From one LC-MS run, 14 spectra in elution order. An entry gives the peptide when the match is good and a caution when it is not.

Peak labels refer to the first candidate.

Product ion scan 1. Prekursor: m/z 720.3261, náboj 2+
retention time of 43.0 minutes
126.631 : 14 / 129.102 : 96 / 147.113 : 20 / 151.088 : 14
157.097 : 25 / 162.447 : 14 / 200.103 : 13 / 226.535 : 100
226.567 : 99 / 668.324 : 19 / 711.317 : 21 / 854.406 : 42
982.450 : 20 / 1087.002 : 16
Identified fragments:
129.102  a2
854.406  y7
157.097  b2
711.317  prec-18(2+)
147.113  y1
982.450  y8
668.324  y6
200.103  int. AQ
Rank 1: GVDDAQWEGTYAK (fairly high, 90%)
Modifications: none | Error: +0.8 ppm | Precursor neutral mass: 1438.638 Da

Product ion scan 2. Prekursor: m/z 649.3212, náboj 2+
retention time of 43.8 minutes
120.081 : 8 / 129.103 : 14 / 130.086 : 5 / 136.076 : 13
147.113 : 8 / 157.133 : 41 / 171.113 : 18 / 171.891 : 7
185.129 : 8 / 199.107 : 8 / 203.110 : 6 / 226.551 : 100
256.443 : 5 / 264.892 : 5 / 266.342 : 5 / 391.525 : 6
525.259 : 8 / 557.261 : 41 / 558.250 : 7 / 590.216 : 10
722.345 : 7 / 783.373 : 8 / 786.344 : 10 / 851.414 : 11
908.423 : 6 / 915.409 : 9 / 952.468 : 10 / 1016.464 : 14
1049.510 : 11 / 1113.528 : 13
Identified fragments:
157.133  a2
557.261  y9(2+)
129.103  y1-18
1016.464  y8
136.076  imm(Y)
1049.510  y9-64
851.414  y7-64
952.468  y8-64
590.216  int. PTEM[Oxidation]D
915.409  y7
185.129  b2
525.259  y9-64(2+)
147.113  y1
130.086  y1-17
Rank 1: AIPTEM[Oxidation]DLTYK (fairly high, 90%)
Modifications: oxidation on M6 | Error: +0.5 ppm | Precursor neutral mass: 1296.628 Da

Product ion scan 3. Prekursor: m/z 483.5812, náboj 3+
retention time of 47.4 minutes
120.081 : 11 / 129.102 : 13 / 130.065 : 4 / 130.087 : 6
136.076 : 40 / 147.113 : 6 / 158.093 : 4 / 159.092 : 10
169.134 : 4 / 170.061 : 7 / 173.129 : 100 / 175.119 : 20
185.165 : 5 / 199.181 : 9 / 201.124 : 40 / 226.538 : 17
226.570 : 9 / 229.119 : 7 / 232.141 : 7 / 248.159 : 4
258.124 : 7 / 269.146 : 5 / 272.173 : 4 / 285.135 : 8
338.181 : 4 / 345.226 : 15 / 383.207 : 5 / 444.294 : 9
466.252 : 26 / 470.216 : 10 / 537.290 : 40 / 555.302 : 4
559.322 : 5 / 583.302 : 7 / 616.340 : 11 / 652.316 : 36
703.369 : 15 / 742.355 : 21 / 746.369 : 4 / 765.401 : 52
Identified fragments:
136.076  imm(Y)
175.119  y1
703.369  y7
345.226  y3
616.340  y6
120.081  imm(F)
470.216  b4
444.294  y4
285.135  b2
232.141  y2
583.302  b5
559.322  y5
746.369  b6
555.302  a5
158.093  y1-17
Rank 1: FHNALYSGDVLGR (high, 99%)
Modifications: none | Error: +0.7 ppm | Precursor neutral mass: 1447.722 Da

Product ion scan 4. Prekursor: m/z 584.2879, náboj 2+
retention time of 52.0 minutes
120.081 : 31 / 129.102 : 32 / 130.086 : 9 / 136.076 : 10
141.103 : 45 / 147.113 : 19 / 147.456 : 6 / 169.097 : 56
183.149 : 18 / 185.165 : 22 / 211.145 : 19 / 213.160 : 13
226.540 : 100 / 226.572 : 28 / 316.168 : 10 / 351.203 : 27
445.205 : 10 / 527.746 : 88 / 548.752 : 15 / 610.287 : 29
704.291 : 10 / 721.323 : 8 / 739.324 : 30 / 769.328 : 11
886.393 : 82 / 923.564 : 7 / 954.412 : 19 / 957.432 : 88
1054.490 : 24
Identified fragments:
527.746  y10(2+)
957.432  y9
886.393  y8
169.097  int. PA
141.103  int. PA-28
129.102  y1-18
120.081  imm(F)
739.324  y7
610.287  y6
351.203  y3
1054.490  y10
147.113  y1
211.145  b2
183.149  a2
316.168  int. PAF
130.086  y1-17
721.323  y7-18
Rank 1: IPAFEGSDGFK (high, 99%)
Modifications: none | Error: +0.4 ppm | Precursor neutral mass: 1166.561 Da

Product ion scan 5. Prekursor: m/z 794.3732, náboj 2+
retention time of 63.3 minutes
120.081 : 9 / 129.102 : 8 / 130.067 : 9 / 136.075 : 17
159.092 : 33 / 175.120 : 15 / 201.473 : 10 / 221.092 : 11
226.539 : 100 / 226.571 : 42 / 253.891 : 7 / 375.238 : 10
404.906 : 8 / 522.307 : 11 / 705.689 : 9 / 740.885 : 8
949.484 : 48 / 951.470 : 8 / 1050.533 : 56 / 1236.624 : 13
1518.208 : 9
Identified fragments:
1050.533  y9
949.484  y8
159.092  imm(W)
136.075  imm(Y)
175.120  y1
1236.624  y10
221.092  b2
522.307  y4
375.238  y3
120.081  imm(F)
Rank 1: YGMWTGNQQFTVR (high, 99%)
Modifications: none | Error: +1.2 ppm | Precursor neutral mass: 1586.732 Da

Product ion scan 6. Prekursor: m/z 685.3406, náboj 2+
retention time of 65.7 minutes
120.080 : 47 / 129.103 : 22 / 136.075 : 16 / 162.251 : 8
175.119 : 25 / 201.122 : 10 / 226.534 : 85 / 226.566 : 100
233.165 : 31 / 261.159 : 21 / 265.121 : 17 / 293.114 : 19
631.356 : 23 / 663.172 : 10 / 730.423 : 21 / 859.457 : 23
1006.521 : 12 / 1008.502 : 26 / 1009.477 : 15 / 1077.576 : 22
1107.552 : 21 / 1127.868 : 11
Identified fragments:
120.080  imm(F)
175.119  y1
859.457  y8
631.356  y6
1077.576  y10
730.423  y7
293.114  b2
265.121  a2
136.075  imm(Y)
1006.521  y9
Rank 1: EYAFEVAASNLR (high, 99%)
Modifications: none | Error: -0.5 ppm | Precursor neutral mass: 1368.667 Da

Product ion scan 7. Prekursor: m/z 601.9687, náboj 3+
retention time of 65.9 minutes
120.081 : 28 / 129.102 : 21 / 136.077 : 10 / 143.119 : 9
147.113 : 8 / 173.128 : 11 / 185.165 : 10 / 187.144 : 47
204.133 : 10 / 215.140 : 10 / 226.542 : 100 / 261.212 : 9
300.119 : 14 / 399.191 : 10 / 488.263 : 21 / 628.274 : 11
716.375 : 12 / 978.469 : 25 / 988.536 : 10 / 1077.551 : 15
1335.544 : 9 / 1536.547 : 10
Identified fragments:
120.081  imm(F)
978.469  y8
129.102  y1-18
488.263  y4
300.119  int. PDS
716.375  y6
173.128  a2
399.191  int. PDSV
204.133  y2
147.113  y1
Rank 1: ISQPDSVVFDEVHFGK (fairly high, 90%)
Modifications: none | Error: +0.2 ppm | Precursor neutral mass: 1802.884 Da

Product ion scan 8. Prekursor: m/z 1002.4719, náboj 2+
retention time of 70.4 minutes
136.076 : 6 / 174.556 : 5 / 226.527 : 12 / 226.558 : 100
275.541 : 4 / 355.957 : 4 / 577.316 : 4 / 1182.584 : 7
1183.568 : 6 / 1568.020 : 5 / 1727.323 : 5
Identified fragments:
1182.584  y10
136.076  imm(Y)
577.316  y5
Rank 1: YDSTNLQGQYAWTDTLK (low, 60%)
Precursor neutral mass: 2002.929 Da

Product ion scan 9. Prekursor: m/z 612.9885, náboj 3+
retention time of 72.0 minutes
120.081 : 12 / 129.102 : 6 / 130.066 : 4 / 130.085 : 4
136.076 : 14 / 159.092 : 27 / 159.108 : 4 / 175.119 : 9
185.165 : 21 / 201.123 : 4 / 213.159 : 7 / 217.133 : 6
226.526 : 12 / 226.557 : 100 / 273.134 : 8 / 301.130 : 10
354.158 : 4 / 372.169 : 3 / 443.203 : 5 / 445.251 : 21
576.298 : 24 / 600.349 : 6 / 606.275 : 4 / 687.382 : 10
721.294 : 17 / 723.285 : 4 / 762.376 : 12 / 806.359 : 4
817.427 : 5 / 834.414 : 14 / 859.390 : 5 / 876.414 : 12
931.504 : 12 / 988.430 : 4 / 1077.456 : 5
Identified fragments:
931.504  y8
120.081  imm(F)
687.382  y6
175.119  y1
600.349  y5
817.427  y7-17
Rank 1: KEDLTFTAPFSLNPTR (fairly high, 90%)
Modifications: none | Error: +1.0 ppm | Precursor neutral mass: 1835.944 Da
Likely interfering peptide: HYAAYDLENWMGNVR, charge 3, m/z 613.61; its peaks: b2 301.130, b3 372.169, b4 443.203, y4 445.251, b6 721.294, y6 762.376, y7 876.414

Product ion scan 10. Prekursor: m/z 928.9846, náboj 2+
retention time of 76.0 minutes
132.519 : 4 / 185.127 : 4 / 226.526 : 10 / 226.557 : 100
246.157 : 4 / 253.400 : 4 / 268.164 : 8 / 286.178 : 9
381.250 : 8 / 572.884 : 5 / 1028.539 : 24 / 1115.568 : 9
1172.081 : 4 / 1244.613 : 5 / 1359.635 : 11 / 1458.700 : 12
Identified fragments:
1028.539  y10
1458.700  y14
1359.635  y13
286.178  b3
1115.568  y11
268.164  b3-18
381.250  b4-18
1244.613  y12
185.127  b2
246.157  y2
Rank 1: ALTIVDESPDLASAVEAR (fairly high, 90%)
Modifications: none | Error: +1.0 ppm | Precursor neutral mass: 1855.955 Da

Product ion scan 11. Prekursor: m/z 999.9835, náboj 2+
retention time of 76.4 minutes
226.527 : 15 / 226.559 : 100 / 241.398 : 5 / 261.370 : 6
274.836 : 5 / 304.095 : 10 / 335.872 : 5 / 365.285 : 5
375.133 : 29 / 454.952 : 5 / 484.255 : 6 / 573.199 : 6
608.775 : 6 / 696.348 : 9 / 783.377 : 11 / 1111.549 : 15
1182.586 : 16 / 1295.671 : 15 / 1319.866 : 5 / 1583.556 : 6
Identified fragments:
375.133  b3
1182.586  y11
1111.549  y10
1295.671  y12
783.377  y7
304.095  b2
696.348  y6
484.255  y4
573.199  b5-18
Rank 1: [Acetyl]-M[Oxidation]NASELLANTLSPDAHTR (fairly high, 90%)
Modifications: acetylation on the N-terminus and oxidation on M1 | Error: +2.4 ppm | Precursor neutral mass: 1997.952 Da

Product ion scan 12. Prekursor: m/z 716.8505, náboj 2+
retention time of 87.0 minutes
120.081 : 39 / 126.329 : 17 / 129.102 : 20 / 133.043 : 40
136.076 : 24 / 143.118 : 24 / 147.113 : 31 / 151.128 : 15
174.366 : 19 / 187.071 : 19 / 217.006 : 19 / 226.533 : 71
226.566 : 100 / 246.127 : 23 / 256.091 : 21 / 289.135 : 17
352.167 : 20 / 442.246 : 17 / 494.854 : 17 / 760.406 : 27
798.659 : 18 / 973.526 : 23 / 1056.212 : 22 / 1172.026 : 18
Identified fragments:
133.043  imm(C(cam))
120.081  imm(F)
147.113  y1
760.406  y6
136.076  imm(Y)
973.526  y8
129.102  y1-18
352.167  int. GFF
187.071  b2
Rank 1: DAC[Carbamidomethyl]INVGFFYVK (fairly high, 90%)
Modifications: carbamidomethylation on C3 | Error: +0.5 ppm | Precursor neutral mass: 1431.686 Da

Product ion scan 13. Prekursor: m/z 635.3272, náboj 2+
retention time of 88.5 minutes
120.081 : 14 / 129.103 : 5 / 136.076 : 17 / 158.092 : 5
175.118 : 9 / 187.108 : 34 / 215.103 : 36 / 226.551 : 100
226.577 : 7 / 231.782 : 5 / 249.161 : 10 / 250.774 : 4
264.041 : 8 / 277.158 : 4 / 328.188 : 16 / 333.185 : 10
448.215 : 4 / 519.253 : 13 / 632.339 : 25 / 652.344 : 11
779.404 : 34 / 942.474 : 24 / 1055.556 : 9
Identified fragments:
215.103  b2
779.404  y7
187.108  a2
632.339  y6
942.474  y8
136.076  imm(Y)
328.188  b3
120.081  imm(F)
519.253  y5
333.185  y3
1055.556  y9
175.118  y1
158.092  y1-17
448.215  y4
Rank 1: DVLYFLADASR (high, 99%)
Modifications: none | Error: -0.2 ppm | Precursor neutral mass: 1268.640 Da

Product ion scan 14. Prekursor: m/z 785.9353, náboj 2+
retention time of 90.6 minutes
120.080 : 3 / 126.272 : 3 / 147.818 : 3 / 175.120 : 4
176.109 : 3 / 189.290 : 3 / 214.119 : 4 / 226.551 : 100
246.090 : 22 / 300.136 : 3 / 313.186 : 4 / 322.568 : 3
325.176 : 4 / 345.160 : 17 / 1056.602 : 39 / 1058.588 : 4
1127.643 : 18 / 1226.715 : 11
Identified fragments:
1056.602  y10
246.090  b2
1127.643  y11
345.160  b3
1226.715  y12
313.186  int. NVV
214.119  int. NV
175.120  y1
Rank 1: MNVVAPSLTALLGER (fairly high, 90%)
Modifications: none | Error: +0.8 ppm | Precursor neutral mass: 1569.856 Da

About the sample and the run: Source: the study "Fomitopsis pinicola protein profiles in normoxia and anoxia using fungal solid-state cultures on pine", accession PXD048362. Species: Fomitopsis pinicola. The enzyme used for digestion was trypsin. Instrument used: Orbitrap Exploris 480.